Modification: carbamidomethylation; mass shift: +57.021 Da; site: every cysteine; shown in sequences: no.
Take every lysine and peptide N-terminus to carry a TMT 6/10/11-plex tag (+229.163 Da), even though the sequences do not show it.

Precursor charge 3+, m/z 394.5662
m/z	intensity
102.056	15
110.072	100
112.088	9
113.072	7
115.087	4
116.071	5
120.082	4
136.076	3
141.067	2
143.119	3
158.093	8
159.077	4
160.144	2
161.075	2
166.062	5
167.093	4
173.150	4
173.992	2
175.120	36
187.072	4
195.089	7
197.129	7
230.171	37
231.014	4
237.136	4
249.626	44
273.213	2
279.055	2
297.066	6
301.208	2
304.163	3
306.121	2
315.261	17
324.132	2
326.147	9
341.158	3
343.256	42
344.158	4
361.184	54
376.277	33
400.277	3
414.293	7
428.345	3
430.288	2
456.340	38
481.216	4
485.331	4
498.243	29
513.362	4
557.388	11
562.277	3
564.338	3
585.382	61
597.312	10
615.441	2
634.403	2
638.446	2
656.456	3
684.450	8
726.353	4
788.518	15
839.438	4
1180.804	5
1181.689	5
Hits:
1. ILEVHGER, probability 99%
Modified residues: only the fixed ones
Theoretical neutral mass: 1180.6767 Da
Precursor mass error: +0.1 ppm
Matched intensity: 78%
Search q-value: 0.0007
Measured neutral mass: 1180.677 Da
Ion assignments: [(175.120, "y1"), (304.163, "y2"), (361.184, "y3"), (498.243, "y4"), (249.626, "y4^2"), (597.312, "y5"), (726.353, "y6"), (839.438, "y7"), (343.256, "b1"), (456.340, "b2"), (585.382, "b3"), (684.450, "b4"), (158.093, "y1-NH3"), (344.158, "y3-NH3"), (481.216, "y4-NH3"), (315.261, "a1"), (428.345, "a2"), (557.388, "a3"), (656.456, "a4"), (1181.689, "precursor"), (159.077, "int(GE-CO)"), (167.093, "int(HG-CO)"), (187.072, "int(GE)"), (195.089, "int(HG)"), (237.136, "int(VH)"), (306.121, "int(HGE-H2O)"), (324.132, "int(HGE)"), (102.056, "Imm-E"), (110.072, "Imm-H"), (112.088, "Imm-R-NH3"), (230.171, "tag ion")]

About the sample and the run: Sample origin: Cupriavidus necator H16. The sample was digested using trypsin. Analysis was carried out on Q Exactive. The peak lists were processed by MaxQuant, which moves fragments of known charge to their 1+ m/z.